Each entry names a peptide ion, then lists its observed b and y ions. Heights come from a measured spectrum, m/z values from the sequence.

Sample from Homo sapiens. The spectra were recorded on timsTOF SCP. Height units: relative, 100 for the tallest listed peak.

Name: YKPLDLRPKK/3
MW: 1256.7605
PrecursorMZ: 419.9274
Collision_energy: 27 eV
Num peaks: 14
292.166 44 b2
321.227 81 y5++
372.261 19 y3
378.740 39 y6++
389.218 29 b3
435.282 29 y7++
483.808 92 y8++
528.362 28 y4
547.856 34 y9++
617.329 16 b5
641.446 21 y5
756.473 100 y6
869.557 72 y7
966.609 14 y8

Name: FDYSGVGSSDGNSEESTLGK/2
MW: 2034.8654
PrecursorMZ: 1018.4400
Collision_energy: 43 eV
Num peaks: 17
317.218 59 y3
418.266 84 y4
426.166 18 b3
505.298 68 y5
513.198 86 b4
570.219 86 b5
634.341 50 y6
669.288 100 b6
813.341 94 b8
850.415 49 y8
964.458 46 y9
1015.400 45 b10
1021.480 23 y10
1186.465 61 b12
1273.497 88 b13
1367.592 50 y14
1402.539 60 b14

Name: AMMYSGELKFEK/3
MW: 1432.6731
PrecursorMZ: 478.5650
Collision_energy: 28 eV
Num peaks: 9
276.155 71 y2
423.224 8 y3
550.785 80 y9++
551.319 22 y4
664.403 64 y5
681.825 100 y11++
793.445 45 y6
850.467 27 y7
937.499 62 y8

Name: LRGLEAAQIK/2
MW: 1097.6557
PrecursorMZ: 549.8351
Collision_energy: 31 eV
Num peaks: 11
260.197 74 y2
270.192 54 b2
459.293 46 y4
530.330 39 y5
569.341 84 b5
640.378 77 b6
659.372 70 y6
711.415 68 b7
829.478 61 y8
839.473 100 b8
952.557 97 b9

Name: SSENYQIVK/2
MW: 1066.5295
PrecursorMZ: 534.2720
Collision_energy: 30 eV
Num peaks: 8
359.265 59 y3
418.157 100 b4
487.324 8 y4
650.387 72 y5
764.430 34 y6
822.363 86 b7
893.473 42 y7
980.505 51 y8

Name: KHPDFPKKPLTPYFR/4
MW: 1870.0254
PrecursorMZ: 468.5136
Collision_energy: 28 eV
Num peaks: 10
266.161 36 b2
322.187 41 y2
425.732 53 b7++
478.241 43 b4
485.251 67 y3
511.295 50 y8++
582.303 100 y4
683.351 39 y5
796.435 41 y6
893.488 12 y7

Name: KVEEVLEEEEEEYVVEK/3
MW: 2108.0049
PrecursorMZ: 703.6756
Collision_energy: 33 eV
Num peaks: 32
276.155 45 y2
319.181 35 y5++
357.213 52 b3
375.224 67 y3
414.229 46 b7++
448.224 32 y7++
474.292 30 y4
478.750 32 b8++
486.256 14 b4
543.272 37 b9++
577.267 37 y9++
585.324 74 b5
607.793 44 b10++
637.356 66 y5
672.314 37 b11++
698.408 69 b6
706.309 7 y11++
736.836 44 b12++
766.398 100 y6
818.367 35 b13++
827.451 27 b7
867.901 32 b14++
895.441 33 y7
941.428 3 y15++
956.494 39 b8
1024.483 21 y8
1085.536 17 b9
1153.526 24 y9
1214.579 18 b10
1282.568 3 y10
1343.621 24 b11
1472.664 8 b12

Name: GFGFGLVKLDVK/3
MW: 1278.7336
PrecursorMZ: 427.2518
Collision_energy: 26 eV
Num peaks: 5
361.208 100 y3
474.292 62 y4
538.329 55 y10++
602.387 75 y5
701.456 57 y6

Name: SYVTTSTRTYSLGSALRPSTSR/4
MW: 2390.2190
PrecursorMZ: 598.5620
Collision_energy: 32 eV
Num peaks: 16
251.103 88 b2
350.171 94 b3
444.257 78 y8++
448.727 88 b8++
450.231 56 y4
451.219 70 b4
516.283 75 y10++
547.283 62 y5
572.825 100 y11++
616.341 88 y12++
697.873 30 y13++
748.397 49 y14++
826.447 30 y15++
887.506 32 y8
896.447 55 b8
1065.545 36 b20++

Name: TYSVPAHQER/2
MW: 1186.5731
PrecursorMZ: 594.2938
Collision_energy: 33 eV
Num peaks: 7
265.118 49 b2
352.150 94 b3
569.279 50 y4
640.316 100 y5
737.369 93 y6
836.437 16 y7
923.469 36 y8

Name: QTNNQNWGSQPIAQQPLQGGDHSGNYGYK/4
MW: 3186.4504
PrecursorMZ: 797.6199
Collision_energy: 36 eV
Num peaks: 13
230.114 40 b2
530.261 56 y4
586.258 62 b5
700.301 31 b6
701.325 26 y6
746.844 68 y14++
810.874 31 y15++
886.380 35 b7
910.422 65 y17++
925.416 29 y8
943.402 24 b8
1015.490 100 y19++
1158.492 48 b10

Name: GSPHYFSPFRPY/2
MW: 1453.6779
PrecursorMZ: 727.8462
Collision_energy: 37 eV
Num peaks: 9
379.172 98 b4
435.235 100 y3
542.236 71 b5
679.356 76 y5
689.304 70 b6
766.388 88 y6
776.336 64 b7
913.457 37 y7
1020.457 42 b9

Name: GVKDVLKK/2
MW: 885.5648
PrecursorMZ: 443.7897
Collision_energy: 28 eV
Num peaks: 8
275.208 17 y2
388.292 34 y3
400.219 29 b4
499.287 14 b5
602.387 21 y5
730.482 100 y6
740.466 19 b7
829.551 22 y7

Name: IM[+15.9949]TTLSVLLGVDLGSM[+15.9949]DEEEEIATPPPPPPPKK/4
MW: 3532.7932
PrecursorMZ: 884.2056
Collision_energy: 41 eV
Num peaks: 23
372.261 74 y3
429.266 83 y8++
463.222 86 b4
469.313 55 y4
477.792 7 y9++
528.316 24 y10++
566.366 61 y5
576.306 34 b5
663.338 60 b6
760.472 68 y7
762.407 61 b7
813.940 68 y15++
857.524 9 y8
875.491 61 b8
954.577 34 y9
988.575 48 b9
1045.596 36 b10
1053.009 100 y19++
1055.625 47 y10
1081.520 59 y20++
1126.662 17 y11
1195.575 60 y22++
1259.692 47 b12